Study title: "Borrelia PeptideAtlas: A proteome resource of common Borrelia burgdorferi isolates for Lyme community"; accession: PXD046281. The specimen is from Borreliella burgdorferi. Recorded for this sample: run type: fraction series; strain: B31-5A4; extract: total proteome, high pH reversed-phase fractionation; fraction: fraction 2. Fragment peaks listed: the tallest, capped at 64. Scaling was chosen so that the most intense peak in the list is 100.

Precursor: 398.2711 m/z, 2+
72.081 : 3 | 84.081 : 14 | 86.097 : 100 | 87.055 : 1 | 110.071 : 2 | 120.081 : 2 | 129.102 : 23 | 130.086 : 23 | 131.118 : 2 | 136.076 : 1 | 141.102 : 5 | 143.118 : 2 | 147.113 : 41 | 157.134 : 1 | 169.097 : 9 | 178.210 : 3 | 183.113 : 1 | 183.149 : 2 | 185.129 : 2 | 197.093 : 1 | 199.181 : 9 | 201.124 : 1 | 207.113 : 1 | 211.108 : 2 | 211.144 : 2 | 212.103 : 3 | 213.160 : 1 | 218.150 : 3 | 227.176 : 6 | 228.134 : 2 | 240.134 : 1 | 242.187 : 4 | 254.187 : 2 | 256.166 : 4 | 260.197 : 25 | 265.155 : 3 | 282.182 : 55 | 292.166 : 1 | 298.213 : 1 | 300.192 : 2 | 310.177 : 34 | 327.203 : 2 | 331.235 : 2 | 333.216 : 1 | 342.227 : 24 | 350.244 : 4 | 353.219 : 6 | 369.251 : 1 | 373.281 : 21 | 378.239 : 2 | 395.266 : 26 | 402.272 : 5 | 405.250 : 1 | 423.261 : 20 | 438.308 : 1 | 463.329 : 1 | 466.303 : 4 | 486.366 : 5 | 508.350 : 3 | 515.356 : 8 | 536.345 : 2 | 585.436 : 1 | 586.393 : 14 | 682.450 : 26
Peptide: (pyro)-ELVVLIK
Reliability: 98%
PTMs: cyclisation to pyroglutamate on the N-terminus; Theoretical neutral mass: 794.5266 Da; Mass error: +1.3 ppm; Matched intensity: 56%; Observed mass: 794.528 Da; Stretches of unproven order: E1-V4
Fragment ions: y1 = 147.113, y2 = 260.197, y3 = 373.281, b4 = 423.261, b5 = 536.345, y1-H2O = 129.102, y1-NH3 = 130.086, y2-H2O = 242.187, b2-H2O = 207.113, b4-H2O = 405.250, a4 = 395.266, a5 = 508.350, internal LI-CO = 199.181, internal LV = 213.160, internal LI = 227.176, imm(V) = 72.081, imm(K-NH3) = 84.081, imm(L/I) = 86.097